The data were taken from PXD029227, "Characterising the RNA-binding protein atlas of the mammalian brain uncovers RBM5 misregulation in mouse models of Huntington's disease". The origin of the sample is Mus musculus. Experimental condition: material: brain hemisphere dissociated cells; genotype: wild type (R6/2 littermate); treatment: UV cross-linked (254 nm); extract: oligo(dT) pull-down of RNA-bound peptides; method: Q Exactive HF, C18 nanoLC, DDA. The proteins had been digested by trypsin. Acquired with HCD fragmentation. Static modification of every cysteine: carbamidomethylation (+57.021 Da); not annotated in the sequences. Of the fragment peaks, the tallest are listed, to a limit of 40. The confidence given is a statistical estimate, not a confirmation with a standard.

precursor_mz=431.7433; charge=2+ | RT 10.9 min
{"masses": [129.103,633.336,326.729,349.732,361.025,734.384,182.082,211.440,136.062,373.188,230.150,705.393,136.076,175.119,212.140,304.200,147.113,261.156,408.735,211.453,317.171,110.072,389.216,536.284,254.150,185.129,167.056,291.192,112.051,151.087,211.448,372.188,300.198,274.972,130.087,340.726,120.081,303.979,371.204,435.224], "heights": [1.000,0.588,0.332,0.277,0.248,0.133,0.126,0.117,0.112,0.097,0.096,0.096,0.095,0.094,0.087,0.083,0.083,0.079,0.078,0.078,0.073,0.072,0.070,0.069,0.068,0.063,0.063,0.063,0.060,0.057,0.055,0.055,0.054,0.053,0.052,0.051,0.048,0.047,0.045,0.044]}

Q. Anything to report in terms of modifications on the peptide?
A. Modifications to report: none.

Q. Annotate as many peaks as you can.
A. imm F = 120.081 | y1-H2O+ = 129.103 | y1-NH3+ = 130.087 | y1+ = 147.113 | b2-H2O+ = 212.140 | b2+ = 230.150 | y2+ = 261.156 | y5++ = 317.171 | y3-H2O+ = 371.204 | y3-NH3+ = 372.188 | internal PFQ = 373.188 | y3+ = 389.216 | y4+ = 536.284 | y5+ = 633.336 | y6+ = 734.384

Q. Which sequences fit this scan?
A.
1. KTPFQNK - 0.99